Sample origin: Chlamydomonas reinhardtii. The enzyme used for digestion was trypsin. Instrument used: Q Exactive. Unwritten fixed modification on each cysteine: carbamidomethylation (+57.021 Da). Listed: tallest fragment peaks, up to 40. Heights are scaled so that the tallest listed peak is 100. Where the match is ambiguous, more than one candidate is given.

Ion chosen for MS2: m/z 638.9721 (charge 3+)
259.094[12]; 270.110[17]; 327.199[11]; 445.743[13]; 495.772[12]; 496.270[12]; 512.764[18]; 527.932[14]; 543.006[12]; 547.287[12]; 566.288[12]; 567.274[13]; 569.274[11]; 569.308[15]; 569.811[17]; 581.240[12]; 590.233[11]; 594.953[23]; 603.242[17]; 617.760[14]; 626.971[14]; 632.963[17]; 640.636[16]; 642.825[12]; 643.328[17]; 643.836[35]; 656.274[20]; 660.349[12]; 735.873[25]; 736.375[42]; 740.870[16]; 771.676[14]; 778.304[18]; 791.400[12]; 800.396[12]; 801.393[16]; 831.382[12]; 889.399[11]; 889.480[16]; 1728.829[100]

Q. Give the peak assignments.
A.
y7	889.48
y8++	495.77
y9++	569.31
y10++	642.83
y11++	735.87
y12++	800.40
y13	1728.83
b6	778.30
y12-H2O++	791.40
precursor-H2O+++	632.96
y8++ iso1	496.27
y9++ iso1	569.81
y10++ iso1	643.33
y11++ iso1	736.38

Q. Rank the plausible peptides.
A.
1) DAEEWFFTKTEELNR	secure